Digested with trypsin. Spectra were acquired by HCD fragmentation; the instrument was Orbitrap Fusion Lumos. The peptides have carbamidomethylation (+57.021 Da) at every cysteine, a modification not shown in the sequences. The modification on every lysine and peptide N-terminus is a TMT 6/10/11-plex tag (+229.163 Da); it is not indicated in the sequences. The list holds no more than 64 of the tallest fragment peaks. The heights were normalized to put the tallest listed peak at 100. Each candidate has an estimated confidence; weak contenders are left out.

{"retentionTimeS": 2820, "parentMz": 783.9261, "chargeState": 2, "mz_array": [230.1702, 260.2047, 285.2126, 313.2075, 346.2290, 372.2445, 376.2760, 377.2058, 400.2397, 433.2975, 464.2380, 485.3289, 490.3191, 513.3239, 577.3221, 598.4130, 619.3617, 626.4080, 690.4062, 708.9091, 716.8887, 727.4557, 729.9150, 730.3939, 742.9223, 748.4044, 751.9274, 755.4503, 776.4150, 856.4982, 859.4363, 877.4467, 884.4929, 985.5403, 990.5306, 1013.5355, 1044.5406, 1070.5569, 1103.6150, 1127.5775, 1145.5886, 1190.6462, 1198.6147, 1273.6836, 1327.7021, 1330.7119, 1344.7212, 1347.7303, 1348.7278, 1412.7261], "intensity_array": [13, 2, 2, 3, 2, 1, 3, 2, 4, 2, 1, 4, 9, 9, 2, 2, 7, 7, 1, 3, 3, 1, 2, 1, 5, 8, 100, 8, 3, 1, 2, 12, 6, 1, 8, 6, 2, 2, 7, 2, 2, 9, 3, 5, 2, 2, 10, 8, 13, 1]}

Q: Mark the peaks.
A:
  751.9274 precursor-CH4SO++
  230.1702 whole tag
  877.4467 y6
  513.3239 b3-CH4SO
  490.3191 y3
  1190.6462 y9
  748.4044 y5
  990.5306 y7
  755.4503 b5-CH4SO
  1103.6150 y8
  626.4080 b4-CH4SO
  619.3617 y4
  1013.5355 b7-CH4SO
  884.4929 b6-CH4SO
  400.2397 b2-CH4SO
  376.2760 y1
  577.3221 b3
  433.2975 y2
  859.4363 y6-H2O
  377.2058 b1
  1070.5569 b8-CH4SO
  1127.5775 b9-CH4SO
  464.2380 b2
  690.4062 b4
  730.3939 y5-H2O

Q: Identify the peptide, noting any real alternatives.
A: M(ox)SLIEEEGGK
Reliability: 0.99

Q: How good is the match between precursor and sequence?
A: A theoretical m/z of 783.9261 puts the error at 0.0 ppm.

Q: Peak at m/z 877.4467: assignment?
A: The signal at m/z 877.4467 corresponds to y6, namely the last 6 residues (EEEGGK), charge 1+.